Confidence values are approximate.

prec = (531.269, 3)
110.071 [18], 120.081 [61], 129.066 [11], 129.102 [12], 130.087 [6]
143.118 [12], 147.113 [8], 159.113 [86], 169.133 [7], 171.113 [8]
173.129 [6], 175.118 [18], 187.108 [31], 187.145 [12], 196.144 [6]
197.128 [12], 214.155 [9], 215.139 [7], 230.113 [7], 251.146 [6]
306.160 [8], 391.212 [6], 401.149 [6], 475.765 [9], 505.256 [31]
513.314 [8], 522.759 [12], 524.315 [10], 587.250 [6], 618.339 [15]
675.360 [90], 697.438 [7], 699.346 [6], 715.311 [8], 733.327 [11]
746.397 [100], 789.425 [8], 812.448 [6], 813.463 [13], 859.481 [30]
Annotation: y_1 = 175.118, y_3 = 391.212, y_4 = 505.256, y_5 = 618.339, y_6 = 675.360, y_7 = 746.397, y_8 = 859.481, b_2 = 187.108, b_6-H2O = 587.250, b_7-H2O = 715.311, a_2 = 159.113, int. AG = 129.066, int. GL-CO = 143.118, int. GL = 171.113, int. TQ = 230.113
Peptide candidates:
- SVMDATQIAGLNCLR	99%
Modifications: none
Share of listed intensity explained: 63%
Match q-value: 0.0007
Precursor neutral mass: 1590.785 Da

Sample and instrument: The study's record names Homo sapiens and Mus musculus. The sample: strain: C57BL/6; material: cerebellum; genotype: wild type; extract: whole tissue lysate (8 M urea); method: Orbitrap Exploris 480. Proteolytic enzyme: trypsin. Peptides were fragmented with HCD.